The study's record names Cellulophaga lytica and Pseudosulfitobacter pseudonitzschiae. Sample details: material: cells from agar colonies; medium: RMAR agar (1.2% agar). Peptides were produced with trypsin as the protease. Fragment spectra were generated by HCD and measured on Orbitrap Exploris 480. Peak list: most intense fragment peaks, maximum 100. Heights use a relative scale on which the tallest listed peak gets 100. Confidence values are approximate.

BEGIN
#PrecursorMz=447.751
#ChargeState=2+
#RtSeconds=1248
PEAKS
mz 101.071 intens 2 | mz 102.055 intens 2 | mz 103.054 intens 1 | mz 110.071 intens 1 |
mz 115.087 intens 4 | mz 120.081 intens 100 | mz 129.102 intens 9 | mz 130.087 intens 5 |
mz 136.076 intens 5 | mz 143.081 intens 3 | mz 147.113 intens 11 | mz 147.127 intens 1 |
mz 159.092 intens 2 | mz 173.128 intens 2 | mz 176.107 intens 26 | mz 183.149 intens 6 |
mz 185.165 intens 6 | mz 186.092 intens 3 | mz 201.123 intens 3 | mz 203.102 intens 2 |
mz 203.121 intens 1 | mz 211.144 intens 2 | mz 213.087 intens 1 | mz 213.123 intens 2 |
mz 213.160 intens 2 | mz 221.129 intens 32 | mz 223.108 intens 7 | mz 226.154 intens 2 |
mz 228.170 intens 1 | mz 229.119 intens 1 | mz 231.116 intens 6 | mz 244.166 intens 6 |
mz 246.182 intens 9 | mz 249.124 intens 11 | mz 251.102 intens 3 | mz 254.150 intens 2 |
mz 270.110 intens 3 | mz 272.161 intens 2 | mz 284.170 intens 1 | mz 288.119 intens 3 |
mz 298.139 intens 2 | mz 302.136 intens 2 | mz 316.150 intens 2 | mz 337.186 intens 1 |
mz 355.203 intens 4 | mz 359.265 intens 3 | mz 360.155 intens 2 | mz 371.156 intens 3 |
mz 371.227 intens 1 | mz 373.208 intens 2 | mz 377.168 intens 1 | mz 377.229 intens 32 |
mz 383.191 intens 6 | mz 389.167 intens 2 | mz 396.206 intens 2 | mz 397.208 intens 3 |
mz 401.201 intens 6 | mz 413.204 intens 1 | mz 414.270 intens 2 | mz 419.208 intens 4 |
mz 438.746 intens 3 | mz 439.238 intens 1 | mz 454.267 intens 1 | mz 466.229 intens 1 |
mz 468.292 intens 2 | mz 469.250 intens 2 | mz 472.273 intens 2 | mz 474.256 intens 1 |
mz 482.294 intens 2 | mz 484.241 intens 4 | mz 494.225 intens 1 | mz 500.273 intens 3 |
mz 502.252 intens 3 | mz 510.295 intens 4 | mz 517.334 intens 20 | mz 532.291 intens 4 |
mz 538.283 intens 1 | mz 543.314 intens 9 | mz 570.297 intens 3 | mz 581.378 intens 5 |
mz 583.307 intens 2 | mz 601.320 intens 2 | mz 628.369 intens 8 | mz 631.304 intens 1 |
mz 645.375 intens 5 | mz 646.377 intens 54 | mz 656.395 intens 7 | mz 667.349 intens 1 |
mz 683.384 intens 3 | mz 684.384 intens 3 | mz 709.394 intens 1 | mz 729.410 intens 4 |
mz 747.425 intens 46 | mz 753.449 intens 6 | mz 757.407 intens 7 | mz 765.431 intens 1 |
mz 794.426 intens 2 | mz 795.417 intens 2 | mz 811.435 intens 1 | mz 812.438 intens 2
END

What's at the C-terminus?
Lysine, written K.

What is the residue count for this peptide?
8 residues long.

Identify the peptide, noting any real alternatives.
1. FTEASLVK | near certain, 99%

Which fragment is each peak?
imm. E at 102.055; imm. F at 120.081; y1-H2O at 129.102; y1-NH3 at 130.087; y1 at 147.113; SL-CO internal at 173.128; LV-CO internal at 185.165; SL internal at 201.123; LV internal at 213.160; a2 at 221.129; y2-H2O at 228.170; y2 at 246.182; b2 at 249.124; ASL-H2O internal at 254.150; EAS-H2O internal at 270.110; ASL internal at 272.161; EAS internal at 288.119; TEA internal at 302.136; y3 at 359.265; b3-H2O at 360.155; ASLV internal at 371.227; TEAS internal at 389.167; EASL internal at 401.201; parent-H2O 2+ at 438.746; parent-NH3 2+ at 439.238; y5 at 517.334; y6-H2O at 628.369; b6-H2O at 631.304; y6 at 646.377; y7-H2O at 729.410; y7 at 747.425

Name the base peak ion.
m/z 120.081 is identified as imm. F, representing the immonium ion of phenylalanine.